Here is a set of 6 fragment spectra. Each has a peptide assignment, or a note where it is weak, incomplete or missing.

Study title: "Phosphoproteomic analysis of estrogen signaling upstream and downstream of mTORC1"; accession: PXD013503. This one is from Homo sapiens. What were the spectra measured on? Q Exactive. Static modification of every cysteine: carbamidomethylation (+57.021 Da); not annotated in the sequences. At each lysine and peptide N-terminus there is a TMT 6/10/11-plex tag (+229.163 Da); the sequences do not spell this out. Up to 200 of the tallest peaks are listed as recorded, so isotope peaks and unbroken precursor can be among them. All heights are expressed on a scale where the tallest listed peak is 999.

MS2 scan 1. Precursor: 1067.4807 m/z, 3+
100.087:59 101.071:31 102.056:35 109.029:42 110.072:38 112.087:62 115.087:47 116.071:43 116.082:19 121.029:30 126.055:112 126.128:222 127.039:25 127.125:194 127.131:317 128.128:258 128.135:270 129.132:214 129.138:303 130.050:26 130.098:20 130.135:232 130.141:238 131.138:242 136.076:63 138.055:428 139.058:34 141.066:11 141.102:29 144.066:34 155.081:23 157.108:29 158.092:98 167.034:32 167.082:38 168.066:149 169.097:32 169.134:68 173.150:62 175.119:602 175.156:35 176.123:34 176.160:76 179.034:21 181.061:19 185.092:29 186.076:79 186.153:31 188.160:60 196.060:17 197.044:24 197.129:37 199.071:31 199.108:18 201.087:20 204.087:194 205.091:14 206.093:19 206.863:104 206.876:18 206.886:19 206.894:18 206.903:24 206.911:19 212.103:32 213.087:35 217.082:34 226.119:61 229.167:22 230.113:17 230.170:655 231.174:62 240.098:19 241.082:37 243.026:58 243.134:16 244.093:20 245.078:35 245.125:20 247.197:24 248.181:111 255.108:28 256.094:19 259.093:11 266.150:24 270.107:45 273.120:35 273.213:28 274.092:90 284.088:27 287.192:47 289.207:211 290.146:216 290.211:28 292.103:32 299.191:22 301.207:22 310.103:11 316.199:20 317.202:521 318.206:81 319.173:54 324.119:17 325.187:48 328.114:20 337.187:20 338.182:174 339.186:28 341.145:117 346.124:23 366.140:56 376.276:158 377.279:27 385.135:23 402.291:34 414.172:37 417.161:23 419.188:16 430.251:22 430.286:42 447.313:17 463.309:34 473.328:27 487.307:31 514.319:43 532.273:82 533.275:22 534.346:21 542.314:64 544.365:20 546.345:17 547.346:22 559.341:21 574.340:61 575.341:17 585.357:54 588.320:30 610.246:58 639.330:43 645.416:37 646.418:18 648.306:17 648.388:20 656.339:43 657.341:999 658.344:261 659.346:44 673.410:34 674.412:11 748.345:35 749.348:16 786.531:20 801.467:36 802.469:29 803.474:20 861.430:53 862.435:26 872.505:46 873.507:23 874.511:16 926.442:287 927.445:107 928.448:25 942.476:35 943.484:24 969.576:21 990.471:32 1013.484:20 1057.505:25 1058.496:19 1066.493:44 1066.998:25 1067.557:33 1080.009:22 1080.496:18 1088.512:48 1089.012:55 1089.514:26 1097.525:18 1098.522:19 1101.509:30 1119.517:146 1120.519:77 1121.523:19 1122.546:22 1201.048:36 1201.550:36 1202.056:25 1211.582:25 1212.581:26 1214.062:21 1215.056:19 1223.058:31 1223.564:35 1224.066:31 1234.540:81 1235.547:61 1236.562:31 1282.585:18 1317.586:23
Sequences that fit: no reliable match

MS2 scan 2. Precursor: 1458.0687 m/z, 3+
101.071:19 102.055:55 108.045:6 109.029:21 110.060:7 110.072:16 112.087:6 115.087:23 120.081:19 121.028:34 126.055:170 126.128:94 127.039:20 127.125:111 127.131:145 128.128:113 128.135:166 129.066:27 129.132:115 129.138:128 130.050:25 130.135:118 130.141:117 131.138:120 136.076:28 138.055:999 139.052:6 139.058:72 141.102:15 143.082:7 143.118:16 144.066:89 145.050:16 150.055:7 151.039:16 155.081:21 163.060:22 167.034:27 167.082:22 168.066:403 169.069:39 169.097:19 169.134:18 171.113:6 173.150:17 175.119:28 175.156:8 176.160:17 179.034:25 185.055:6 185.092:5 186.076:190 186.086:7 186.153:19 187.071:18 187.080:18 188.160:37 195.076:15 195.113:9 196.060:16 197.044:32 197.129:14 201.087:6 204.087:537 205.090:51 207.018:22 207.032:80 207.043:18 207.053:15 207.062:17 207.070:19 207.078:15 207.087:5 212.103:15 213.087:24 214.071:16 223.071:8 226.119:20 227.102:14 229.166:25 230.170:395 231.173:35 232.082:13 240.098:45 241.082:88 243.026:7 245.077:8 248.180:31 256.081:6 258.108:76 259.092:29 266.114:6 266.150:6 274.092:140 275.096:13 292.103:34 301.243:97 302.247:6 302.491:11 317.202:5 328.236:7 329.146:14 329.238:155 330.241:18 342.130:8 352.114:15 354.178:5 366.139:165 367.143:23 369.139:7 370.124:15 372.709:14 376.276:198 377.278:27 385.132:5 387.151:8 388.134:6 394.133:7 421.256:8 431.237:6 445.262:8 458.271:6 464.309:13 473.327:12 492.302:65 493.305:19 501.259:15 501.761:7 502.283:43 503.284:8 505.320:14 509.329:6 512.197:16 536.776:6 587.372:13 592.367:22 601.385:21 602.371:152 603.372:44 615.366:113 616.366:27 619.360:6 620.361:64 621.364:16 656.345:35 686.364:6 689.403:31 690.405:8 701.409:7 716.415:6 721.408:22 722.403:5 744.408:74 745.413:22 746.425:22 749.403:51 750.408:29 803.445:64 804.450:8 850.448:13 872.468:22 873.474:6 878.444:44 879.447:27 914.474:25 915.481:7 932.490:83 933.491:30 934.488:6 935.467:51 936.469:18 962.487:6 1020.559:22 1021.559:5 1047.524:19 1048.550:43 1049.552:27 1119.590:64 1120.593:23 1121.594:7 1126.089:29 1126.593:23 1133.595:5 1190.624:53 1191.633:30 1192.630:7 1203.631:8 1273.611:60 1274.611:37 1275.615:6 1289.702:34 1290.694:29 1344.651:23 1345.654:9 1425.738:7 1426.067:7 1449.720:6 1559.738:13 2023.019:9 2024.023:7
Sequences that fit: unidentified

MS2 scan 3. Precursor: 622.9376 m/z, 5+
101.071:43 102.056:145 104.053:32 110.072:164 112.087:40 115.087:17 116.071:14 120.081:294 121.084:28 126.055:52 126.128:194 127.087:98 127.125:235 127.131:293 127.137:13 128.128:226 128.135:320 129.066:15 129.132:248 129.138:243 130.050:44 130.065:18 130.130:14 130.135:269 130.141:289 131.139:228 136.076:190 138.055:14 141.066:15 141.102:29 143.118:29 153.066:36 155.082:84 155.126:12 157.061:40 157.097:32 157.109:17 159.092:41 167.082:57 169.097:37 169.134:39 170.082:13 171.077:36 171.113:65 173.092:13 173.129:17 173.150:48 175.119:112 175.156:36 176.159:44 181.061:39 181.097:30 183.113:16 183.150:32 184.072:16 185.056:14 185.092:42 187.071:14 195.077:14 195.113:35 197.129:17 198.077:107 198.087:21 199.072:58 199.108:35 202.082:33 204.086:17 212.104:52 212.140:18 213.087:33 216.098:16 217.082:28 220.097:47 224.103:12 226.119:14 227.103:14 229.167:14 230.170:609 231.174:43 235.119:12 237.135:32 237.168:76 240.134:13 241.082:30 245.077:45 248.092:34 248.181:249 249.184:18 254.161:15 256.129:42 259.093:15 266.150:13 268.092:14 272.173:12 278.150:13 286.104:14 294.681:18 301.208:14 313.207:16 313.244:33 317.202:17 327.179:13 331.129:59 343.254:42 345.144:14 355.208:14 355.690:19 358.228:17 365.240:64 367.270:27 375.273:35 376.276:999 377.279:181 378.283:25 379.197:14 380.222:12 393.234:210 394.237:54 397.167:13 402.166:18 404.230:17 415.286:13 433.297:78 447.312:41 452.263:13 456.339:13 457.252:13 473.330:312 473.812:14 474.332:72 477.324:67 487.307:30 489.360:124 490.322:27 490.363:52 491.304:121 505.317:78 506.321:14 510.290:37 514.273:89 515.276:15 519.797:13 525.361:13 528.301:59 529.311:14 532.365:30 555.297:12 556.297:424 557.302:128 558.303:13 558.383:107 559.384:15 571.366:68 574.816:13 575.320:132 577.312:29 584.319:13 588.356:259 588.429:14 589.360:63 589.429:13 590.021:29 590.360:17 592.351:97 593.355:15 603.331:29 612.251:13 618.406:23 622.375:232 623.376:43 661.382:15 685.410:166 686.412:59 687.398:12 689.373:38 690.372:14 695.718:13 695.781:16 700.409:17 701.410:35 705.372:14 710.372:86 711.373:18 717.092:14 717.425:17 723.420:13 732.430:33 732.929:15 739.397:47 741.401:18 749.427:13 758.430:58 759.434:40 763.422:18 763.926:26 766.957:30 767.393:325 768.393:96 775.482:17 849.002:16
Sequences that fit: no reliable match

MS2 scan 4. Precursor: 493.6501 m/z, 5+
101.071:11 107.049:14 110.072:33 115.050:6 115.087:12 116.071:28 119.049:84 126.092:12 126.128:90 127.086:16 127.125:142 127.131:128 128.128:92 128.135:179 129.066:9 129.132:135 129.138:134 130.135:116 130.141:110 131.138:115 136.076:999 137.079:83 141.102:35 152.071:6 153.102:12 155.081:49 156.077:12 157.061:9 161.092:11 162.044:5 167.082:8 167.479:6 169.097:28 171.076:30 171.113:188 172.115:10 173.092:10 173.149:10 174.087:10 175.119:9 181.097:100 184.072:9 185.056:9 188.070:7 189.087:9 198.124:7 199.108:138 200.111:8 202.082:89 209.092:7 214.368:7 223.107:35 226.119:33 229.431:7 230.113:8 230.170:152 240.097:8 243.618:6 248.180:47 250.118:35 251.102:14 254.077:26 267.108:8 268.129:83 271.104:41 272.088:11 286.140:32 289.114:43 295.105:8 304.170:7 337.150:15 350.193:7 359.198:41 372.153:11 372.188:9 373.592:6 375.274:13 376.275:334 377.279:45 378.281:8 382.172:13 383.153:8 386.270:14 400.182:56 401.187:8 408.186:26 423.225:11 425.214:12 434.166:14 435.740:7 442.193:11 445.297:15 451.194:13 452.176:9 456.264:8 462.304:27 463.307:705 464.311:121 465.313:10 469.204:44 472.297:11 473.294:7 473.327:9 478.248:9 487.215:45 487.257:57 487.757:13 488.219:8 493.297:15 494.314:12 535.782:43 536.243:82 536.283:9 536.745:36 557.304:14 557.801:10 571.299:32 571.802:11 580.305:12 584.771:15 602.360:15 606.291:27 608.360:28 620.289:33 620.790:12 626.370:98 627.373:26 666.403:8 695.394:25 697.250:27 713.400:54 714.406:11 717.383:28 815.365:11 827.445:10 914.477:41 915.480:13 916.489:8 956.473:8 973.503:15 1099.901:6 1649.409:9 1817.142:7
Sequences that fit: {"RFS(ph)DQAGPAIPTSNSYSK": "99%"}
Identified fragments: 101.07 [immonium Q], 126.13 [reporter], 127.09 [GP-CO internal], 127.13 [reporter], 127.13 [reporter], 128.13 [reporter], 128.14 [reporter], 129.07 [AG internal], 129.13 [reporter], 129.14 [reporter], 130.14 [reporter], 130.14 [reporter], 131.14 [reporter], 136.08 [immonium Y], 137.08 [immonium Y M+1], 141.10 [PA-CO internal], 155.08 [GP internal], 161.09 [TS-CO internal], 169.10 [PA internal], 171.08 [TS-H2O internal], 171.11 [PT-CO internal], 172.12 [PT-CO internal M+1], 174.09 [SN-CO internal], 181.10 [PT-H2O internal], 184.07 [SN-H2O internal], 189.09 [TS internal], 199.11 [PT internal], 200.11 [PT internal M+1], 202.08 [SN internal], 223.11 [SY-CO internal], 226.12 [AGP internal], 230.17 [cleaved tag], 251.10 [SY internal], 268.13 [PTS-H2O internal], 271.10 [SNS-H2O internal], 286.14 [PTS internal], 289.11 [SNS internal], 359.20 [b4-H3PO4++], 372.15 [DQAG internal], 376.28 [y1+], 377.28 [y1+ M+1], 378.28 [y1+ M+2], 386.27 [b1+], 400.18 [PTSN internal], 401.19 [PTSN internal M+1], 408.19 [b4++], 423.23 [b5-H3PO4++], 445.30 [y2-H2O+], 452.18 [SNSY internal], 463.31 [y2+], 464.31 [y2+ M+1], 465.31 [y2+ M+2], 487.22 [PTSNS internal], 487.26 [b7-H3PO4++], 487.76 [b7-H3PO4++ M+1], 488.22 [PTSNS internal M+1], 535.78 [b8-H3PO4++], 536.24 [b7++], 536.28 [b8-H3PO4++ M+1], 536.75 [b7++ M+1], 571.30 [b9-H3PO4++], 571.80 [b9-H3PO4++ M+1], 584.77 [b8++], 602.36 [b3-H3PO4+], 608.36 [y3-H2O+], 620.29 [b9++], 620.79 [b9++ M+1], 626.37 [y3+], 627.37 [y3+ M+1], 695.39 [y4-H2O+], 713.40 [y4+], 714.41 [y4+ M+1], 717.38 [b4-H3PO4+], 815.37 [b4+], 827.45 [y5+], 914.48 [y6+], 915.48 [y6+ M+1], 916.49 [y6+ M+2], 973.50 [b7-H3PO4+]

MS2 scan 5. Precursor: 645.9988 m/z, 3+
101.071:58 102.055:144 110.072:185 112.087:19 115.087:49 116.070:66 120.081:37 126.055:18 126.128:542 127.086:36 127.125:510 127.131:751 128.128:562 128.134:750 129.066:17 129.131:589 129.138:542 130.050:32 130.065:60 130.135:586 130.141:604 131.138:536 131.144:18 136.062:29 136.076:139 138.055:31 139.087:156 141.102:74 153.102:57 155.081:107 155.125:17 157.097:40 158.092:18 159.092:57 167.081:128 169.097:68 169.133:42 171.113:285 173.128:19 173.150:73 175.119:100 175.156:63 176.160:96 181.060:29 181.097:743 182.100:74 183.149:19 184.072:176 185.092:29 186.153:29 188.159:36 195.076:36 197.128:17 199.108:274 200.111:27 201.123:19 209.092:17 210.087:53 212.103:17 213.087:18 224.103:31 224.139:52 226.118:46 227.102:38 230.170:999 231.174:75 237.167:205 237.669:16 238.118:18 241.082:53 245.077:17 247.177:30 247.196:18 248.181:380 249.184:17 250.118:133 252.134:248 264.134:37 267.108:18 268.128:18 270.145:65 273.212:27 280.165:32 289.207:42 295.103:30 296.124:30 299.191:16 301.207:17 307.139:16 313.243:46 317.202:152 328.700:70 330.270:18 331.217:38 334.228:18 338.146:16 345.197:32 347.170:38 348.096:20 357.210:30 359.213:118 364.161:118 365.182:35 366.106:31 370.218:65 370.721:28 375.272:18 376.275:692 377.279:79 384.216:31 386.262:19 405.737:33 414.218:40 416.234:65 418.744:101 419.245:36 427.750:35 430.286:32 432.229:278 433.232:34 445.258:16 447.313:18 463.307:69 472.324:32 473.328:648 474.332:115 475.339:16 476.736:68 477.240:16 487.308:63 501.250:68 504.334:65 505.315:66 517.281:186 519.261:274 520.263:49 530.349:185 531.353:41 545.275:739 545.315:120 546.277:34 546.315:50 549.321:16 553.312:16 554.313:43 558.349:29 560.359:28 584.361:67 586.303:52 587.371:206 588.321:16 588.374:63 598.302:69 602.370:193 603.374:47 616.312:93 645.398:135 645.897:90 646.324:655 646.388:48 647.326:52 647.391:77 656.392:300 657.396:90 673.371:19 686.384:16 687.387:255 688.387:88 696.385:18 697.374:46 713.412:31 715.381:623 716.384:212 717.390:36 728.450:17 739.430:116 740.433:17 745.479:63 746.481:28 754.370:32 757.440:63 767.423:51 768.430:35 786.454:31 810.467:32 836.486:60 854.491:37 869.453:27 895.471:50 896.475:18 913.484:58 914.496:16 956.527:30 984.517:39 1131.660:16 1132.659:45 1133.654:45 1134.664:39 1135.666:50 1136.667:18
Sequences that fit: {"SDSPVPTAPTS(ph)GGPK": "98%"}
Identified fragments: 126.13 [reporter], 127.13 [reporter], 127.13 [reporter], 128.13 [reporter], 128.13 [reporter], 129.13 [reporter], 129.14 [reporter], 130.14 [reporter], 130.14 [reporter], 131.14 [reporter], 131.14 [reporter], 212.10 [GGP internal], 230.17 [cleaved tag], 231.17 [cleaved tag M+1], 237.17 [y2++], 237.67 [y2++ M+1], 252.13 [PTA-H2O internal], 270.15 [PTA internal], 289.21 [a1+], 317.20 [b1+], 328.70 [y5-H3PO4++], 348.10 [PTS(ph)-H2O internal], 366.11 [PTS(ph) internal], 376.28 [y1+], 377.28 [y1+ M+1], 414.22 [b2-H2O+], 427.75 [y7-H3PO4++], 432.23 [b2+], 433.23 [b2+ M+1], 473.33 [y2+], 474.33 [y2+ M+1], 475.34 [y2+ M+2], 476.74 [y7++], 477.24 [y7++ M+1], 501.25 [b3-H2O+], 519.26 [b3+], 520.26 [b3+ M+1], 530.35 [y3+], 531.35 [y3+ M+1], 587.37 [y4+], 588.32 [a4+], 588.37 [y4+ M+1], 598.30 [b4-H2O+], 616.31 [b4+], 656.39 [y5-H3PO4+], 657.40 [y5-H3PO4+ M+1], 687.39 [a5+], 688.39 [a5+ M+1], 697.37 [b5-H2O+], 715.38 [b5+], 716.38 [b5+ M+1], 717.39 [b5+ M+2], 754.37 [y5+], 757.44 [y6-H3PO4+], 854.49 [y7-H3PO4+], 895.47 [b7-H2O+], 896.48 [b7-H2O+ M+1], 913.48 [b7+], 914.50 [b7+ M+1], 956.53 [a8+], 984.52 [b8+]

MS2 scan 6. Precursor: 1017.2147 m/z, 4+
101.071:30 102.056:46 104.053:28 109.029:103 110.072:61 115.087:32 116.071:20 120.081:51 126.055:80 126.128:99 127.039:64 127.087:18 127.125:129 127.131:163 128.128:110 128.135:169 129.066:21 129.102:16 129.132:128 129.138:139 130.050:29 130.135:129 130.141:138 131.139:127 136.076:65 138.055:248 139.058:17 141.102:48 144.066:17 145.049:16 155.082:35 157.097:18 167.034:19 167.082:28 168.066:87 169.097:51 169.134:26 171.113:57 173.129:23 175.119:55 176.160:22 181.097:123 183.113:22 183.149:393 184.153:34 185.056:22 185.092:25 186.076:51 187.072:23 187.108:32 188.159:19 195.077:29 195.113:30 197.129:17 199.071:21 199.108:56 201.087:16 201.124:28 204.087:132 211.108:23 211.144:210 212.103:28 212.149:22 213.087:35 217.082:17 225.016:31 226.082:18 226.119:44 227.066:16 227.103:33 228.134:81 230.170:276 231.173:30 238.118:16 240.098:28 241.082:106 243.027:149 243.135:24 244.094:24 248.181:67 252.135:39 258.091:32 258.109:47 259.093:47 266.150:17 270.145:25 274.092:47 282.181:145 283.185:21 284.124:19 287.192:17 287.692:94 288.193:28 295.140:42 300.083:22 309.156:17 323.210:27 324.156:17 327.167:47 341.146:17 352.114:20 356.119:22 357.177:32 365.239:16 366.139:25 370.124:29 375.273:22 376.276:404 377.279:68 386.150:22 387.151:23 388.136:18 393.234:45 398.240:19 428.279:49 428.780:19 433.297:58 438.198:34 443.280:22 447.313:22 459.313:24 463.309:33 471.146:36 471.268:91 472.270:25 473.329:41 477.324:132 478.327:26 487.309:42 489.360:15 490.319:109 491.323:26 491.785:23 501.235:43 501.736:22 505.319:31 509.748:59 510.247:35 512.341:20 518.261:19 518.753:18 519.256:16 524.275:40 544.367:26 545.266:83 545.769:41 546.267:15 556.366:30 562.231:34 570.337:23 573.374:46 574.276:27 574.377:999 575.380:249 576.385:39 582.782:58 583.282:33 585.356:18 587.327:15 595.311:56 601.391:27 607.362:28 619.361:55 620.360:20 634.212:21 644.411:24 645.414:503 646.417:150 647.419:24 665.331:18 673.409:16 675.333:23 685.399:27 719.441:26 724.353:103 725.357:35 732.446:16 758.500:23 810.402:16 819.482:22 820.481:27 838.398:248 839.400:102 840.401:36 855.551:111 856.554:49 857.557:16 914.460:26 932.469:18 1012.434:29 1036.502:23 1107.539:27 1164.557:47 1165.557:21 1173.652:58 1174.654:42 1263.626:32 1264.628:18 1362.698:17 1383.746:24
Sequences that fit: no reliable match